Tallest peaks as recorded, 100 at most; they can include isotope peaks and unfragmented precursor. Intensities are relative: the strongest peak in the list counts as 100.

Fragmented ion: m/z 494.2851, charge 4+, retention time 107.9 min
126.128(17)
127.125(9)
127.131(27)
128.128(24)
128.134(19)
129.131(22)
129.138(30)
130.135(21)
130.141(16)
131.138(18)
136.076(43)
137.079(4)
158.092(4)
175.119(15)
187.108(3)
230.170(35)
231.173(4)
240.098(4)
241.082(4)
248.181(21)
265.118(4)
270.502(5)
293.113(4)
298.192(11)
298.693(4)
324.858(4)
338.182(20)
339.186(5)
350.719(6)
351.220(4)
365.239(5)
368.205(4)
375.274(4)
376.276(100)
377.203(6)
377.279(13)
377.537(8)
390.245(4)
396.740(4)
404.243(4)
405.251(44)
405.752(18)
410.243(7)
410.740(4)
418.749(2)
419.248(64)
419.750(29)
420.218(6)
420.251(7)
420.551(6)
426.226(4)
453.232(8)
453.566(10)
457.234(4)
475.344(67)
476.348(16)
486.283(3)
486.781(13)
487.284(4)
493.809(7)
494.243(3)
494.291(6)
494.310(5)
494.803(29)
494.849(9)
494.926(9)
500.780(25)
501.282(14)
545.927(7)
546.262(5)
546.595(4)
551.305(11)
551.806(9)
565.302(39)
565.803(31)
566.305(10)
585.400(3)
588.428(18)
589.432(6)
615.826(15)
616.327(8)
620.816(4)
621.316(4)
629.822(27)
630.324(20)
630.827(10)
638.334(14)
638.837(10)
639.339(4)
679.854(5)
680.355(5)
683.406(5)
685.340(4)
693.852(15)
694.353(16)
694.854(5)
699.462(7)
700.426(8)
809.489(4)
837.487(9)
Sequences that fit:
- [TMT6plex]-RNISHYEEQLVK[TMT6plex] | confident, 99%
Theoretical neutral mass: 1973.1100 Da
Matched intensity: 71%
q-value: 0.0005
From protein: cAMP-dependent protein kinase type II-alpha regulatory subunit (PRKAR2A, P13861)
Protein positions: 380-391
Measured neutral mass: 1973.111 Da
Stretches of unproven order: R1-S4
Interpreted peaks: 126.128 [tag reporter]; 127.125 [tag reporter]; 127.131 [tag reporter]; 128.128 [tag reporter]; 128.134 [tag reporter]; 129.131 [tag reporter]; 129.138 [tag reporter]; 130.135 [tag reporter]; 130.141 [tag reporter]; 131.138 [tag reporter]; 136.076 [imm Y]; 137.079 [imm Y isotope]; 230.170 [whole tag]; 231.173 [whole tag isotope]; 265.118 [internal YE-CO]; 293.113 [internal YE]; 338.182 [internal ISH]; 339.186 [internal ISH isotope]; 350.719 [b4 2+]; 351.220 [b4 2+ isotope]; 376.276 [y1]; 377.203 [b7 3+]; 377.279 [y1 isotope]; 410.243 [b5-H2O 2+]; 419.248 [b5 2+]; 419.750 [b5 2+ isotope]; 420.218 [b8 3+]; 420.251 [b5 2+ 2nd isotope]; 420.551 [b8 3+ isotope]; 475.344 [y2]; 476.348 [y2 isotope]; 500.780 [b6 2+]; 501.282 [b6 2+ isotope]; 565.302 [b7 2+]; 565.803 [b7 2+ isotope]; 566.305 [b7 2+ 2nd isotope]; 585.400 [a3]; 588.428 [y3]; 589.432 [y3 isotope]; 620.816 [b8-H2O 2+]; 621.316 [b8-H2O 2+ isotope]; 629.822 [b8 2+]; 630.324 [b8 2+ isotope]; 630.827 [b8 2+ 2nd isotope]; 683.406 [b4-NH3]; 685.340 [b9-NH3 2+]; 693.852 [b9 2+]; 694.353 [b9 2+ isotope]; 694.854 [b9 2+ 2nd isotope]; 699.462 [y4-NH3]; 700.426 [b4]; 809.489 [a5]; 837.487 [b5]

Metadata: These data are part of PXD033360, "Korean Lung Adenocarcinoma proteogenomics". The sample was sourced from Homo sapiens. Sample conditions: material: lung tissue; clinical group: never-smoker lung adenocarcinoma without EGFR or ALK alteration; extract: tryptic peptides, high-pH reversed-phase fraction, global proteome; fraction: 13. Cleavage enzyme: trypsin. The spectra come from Q Exactive, and fragmentation was by HCD.